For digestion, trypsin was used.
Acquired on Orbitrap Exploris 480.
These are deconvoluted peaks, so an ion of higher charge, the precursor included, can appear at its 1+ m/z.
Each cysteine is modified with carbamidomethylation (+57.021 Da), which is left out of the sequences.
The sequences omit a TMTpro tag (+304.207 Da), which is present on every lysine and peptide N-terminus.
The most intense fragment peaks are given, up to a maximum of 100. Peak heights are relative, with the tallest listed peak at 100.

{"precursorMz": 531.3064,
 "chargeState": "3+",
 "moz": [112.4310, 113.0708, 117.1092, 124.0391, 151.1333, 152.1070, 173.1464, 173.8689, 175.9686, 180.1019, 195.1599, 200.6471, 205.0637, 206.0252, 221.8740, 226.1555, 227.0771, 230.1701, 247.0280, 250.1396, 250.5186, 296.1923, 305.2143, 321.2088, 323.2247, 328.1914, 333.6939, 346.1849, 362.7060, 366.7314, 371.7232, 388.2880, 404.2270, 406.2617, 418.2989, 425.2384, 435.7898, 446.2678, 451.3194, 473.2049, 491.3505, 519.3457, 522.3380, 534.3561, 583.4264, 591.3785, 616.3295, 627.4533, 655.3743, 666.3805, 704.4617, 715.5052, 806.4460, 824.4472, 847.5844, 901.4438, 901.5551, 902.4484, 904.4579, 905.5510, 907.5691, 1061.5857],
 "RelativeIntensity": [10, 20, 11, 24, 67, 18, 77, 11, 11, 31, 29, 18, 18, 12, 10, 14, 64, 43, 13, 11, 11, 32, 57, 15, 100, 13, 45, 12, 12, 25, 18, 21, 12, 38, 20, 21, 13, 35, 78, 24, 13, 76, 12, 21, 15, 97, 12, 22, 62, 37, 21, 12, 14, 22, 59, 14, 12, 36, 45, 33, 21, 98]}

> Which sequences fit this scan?
TLM(ox)GTLGM(ox)K, near certain

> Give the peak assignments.
y3-64(2+): 296.19
tag ion: 305.21
y3(2+): 328.19
b1: 406.26
y1: 451.32
a2: 491.35
b2: 519.35
y2-64: 534.36
y3-64: 591.38
y3: 655.37
b3: 666.38
y4-64: 704.46
b5-18: 806.45
b5: 824.45

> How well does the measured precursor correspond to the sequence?
The m/z should be 531.3063 in theory, so the error is +0.2 ppm.

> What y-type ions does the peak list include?
y1 and y3.

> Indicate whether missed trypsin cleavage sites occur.
Missed sites: 0.

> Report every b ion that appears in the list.
b1, b2, b3 and b5.